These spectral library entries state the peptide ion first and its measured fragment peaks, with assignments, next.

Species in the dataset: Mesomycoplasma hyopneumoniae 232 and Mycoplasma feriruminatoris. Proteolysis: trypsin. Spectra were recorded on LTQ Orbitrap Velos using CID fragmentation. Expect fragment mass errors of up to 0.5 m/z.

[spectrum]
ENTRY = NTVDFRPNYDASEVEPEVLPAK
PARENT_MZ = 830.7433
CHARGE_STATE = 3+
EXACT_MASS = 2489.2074
# m/z | height (%) | annotation
315.16 | 13.8 | y3+ or b3+
377.21 | 4.4 | y7++
428.32 | 12.8 | y4+
445.31 | 4.4 | 
630.18 | 5.1 | 
638.57 | 9.7 | 
647.44 | 19.1 | b11++
673.14 | 4.1 | 
681.85 | 17.0 | b12-H2O++ or y18-H2O+++
691.01 | 7.6 | b12++
723.80 | 9.3 | 
733.35 | 11.4 | b6+
734.39 | 3.9 | b6+ M+1
737.25 | 12.6 | 
738.05 | 14.6 | 
741.28 | 4.2 | 
746.53 | 55.3 | b13-H2O++
747.41 | 4.5 | 
753.46 | 100.0 | y7+
754.48 | 30.6 | y7+ M+1
755.48 | 40.5 | b13++
787.50 | 4.7 | 
791.27 | 5.2 | 
793.48 | 4.5 | 
796.10 | 34.1 | b14-H2O++
852.09 | 5.0 | 
860.64 | 15.2 | b15-H2O++
861.59 | 4.1 | 
864.48 | 8.3 | y8-H2O+
869.60 | 58.9 | b15++
870.36 | 12.1 | 
879.48 | 4.5 | y16++
882.49 | 62.3 | y8+
883.48 | 24.6 | y8+ M+1
884.61 | 4.9 | 
952.37 | 5.8 | 
953.49 | 5.5 | 
954.51 | 4.1 | 
957.79 | 8.8 | y17++
981.57 | 45.0 | y9+
982.64 | 21.6 | 
1023.01 | 5.8 | 
1031.22 | 12.6 | y18++
1032.20 | 43.0 | b18++
1033.03 | 6.0 | 
1079.81 | 12.7 | 
1080.61 | 5.2 | 
1088.80 | 84.4 | y19++ or b19++
1089.53 | 26.3 | b9-H2O+
1107.57 | 3.9 | b9+
1110.60 | 7.5 | y10+
1111.61 | 5.5 | y10+ M+1
1113.49 | 4.3 | 
1138.33 | 20.2 | y20++
1139.12 | 9.4 | 
1172.82 | 6.7 | b21++
1179.82 | 4.3 | 
1197.64 | 5.4 | y11+
1222.54 | 4.3 | b10+
1293.63 | 7.0 | b11+
1294.73 | 8.6 | 
1347.60 | 8.2 | 
1510.82 | 5.3 | 
1737.83 | 4.1 | b15+
Estimated confidence: confident

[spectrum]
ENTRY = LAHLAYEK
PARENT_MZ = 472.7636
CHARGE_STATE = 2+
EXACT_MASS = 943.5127
# m/z | height (%) | annotation
147.12 | 1.5 | 
157.15 | 1.6 | 
185.16 | 1.9 | 
223.12 | 1.6 | 
227.09 | 2.3 | 
251.11 | 2.9 | 
258.14 | 1.8 | 
272.23 | 3.4 | 
302.11 | 8.0 | 
302.99 | 1.8 | 
304.09 | 2.9 | b3-H2O+
314.22 | 1.9 | 
322.14 | 11.8 | b3+
323.21 | 1.9 | 
351.24 | 1.7 | 
357.20 | 1.7 | 
359.17 | 3.9 | 
370.62 | 1.6 | 
380.77 | 100.0 | y6++
387.05 | 2.0 | 
389.40 | 2.3 | 
397.16 | 4.8 | 
398.48 | 3.2 | 
399.22 | 1.8 | 
407.24 | 3.2 | 
414.26 | 3.3 | 
415.36 | 2.0 | 
416.32 | 24.4 | y7++
420.30 | 1.7 | 
421.42 | 2.6 | 
427.23 | 1.5 | 
429.47 | 1.5 | 
435.24 | 4.8 | b4+
436.27 | 2.0 | 
439.16 | 3.5 | y3+
440.16 | 1.9 | 
441.28 | 2.6 | 
445.09 | 1.6 | 
446.09 | 1.5 | 
506.28 | 3.6 | b5+
510.24 | 13.7 | y4+
511.23 | 3.7 | y4+ M+1
560.30 | 3.7 | 
574.89 | 4.1 | 
577.86 | 2.8 | 
586.29 | 4.7 | 
587.20 | 2.1 | 
614.28 | 4.3 | 
615.27 | 1.7 | 
623.31 | 24.5 | y5+
624.30 | 7.3 | y5+ M+1
630.27 | 1.8 | 
644.67 | 1.9 | 
669.40 | 2.2 | b6+
701.27 | 4.1 | 
702.39 | 1.9 | 
715.34 | 2.2 | 
760.41 | 10.1 | y6+
761.35 | 3.5 | y6+ M+1
798.42 | 5.1 | b7+
799.38 | 2.8 | b7+ M+1
816.42 | 1.7 | 
827.36 | 1.7 | 
831.40 | 2.7 | y7+
Estimated confidence: confident